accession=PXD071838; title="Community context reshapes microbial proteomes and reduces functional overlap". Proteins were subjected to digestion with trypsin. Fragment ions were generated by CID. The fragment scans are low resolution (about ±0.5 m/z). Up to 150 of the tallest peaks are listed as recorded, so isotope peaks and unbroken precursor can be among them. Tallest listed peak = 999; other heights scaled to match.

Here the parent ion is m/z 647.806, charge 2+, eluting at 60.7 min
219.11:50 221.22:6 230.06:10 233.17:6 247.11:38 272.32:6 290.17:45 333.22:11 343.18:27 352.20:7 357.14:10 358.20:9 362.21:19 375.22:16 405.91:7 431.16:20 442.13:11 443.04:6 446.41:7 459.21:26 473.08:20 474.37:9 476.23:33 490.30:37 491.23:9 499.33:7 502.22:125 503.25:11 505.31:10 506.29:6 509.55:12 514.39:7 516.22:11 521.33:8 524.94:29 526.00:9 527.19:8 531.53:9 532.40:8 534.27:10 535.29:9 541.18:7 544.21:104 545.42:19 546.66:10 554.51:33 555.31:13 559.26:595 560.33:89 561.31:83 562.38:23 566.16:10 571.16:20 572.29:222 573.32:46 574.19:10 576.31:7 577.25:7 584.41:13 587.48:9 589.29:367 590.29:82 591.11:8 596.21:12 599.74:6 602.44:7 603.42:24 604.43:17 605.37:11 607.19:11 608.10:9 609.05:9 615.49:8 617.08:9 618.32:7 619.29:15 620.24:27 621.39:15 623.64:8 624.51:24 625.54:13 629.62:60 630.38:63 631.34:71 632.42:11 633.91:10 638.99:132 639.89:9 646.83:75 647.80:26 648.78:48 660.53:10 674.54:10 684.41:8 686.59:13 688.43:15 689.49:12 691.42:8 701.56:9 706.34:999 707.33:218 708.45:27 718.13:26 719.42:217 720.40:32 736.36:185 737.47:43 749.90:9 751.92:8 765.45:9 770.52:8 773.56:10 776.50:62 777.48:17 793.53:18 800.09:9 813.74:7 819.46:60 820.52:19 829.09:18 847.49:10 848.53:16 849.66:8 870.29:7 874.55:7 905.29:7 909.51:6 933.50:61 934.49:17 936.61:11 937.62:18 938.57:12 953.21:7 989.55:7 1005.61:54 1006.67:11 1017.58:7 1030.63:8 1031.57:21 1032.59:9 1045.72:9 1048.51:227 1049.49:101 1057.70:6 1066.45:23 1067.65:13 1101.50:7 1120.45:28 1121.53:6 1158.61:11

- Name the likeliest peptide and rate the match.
  FVDNIFGPDDR
P(correct): 0.99

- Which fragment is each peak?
  219.11 a2, 247.11 b2, 290.17 y2, 459.21 b4-NH3, 476.23 b4, 502.22 y4, 503.25 y4 M+1, 524.94 y9++, 559.26 y5, 560.33 y5 M+1, 572.29 b5-NH3, 573.32 b5-NH3 M+1, 589.29 b5, 590.29 b5 M+1, 638.99 precursor-H2O++, 706.34 y6, 707.33 y6 M+1, 719.42 b6-NH3, 720.40 b6-NH3 M+1, 736.36 b6, 737.47 b6 M+1, 776.50 b7-NH3, 777.48 b7-NH3 M+1, 819.46 y7, 820.52 y7 M+1, 933.50 y8, 934.49 y8 M+1, 1005.61 b9, 1006.67 b9 M+1, 1031.57 y9-NH3, 1032.59 y9-NH3 M+1, 1048.51 y9, 1049.49 y9 M+1, 1120.45 b10, 1121.53 b10 M+1

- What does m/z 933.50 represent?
  The signal at m/z 933.50 is annotated y8: the last 8 residues (NIFGPDDR), charge 1+.

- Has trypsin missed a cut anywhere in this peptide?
  Zero missed sites.

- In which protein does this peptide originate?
  Carbon starvation protein CstA (SAMN02745229_01550, A0A1M5YL85, Butyrivibrio fibrisolvens), residues 21 to 31.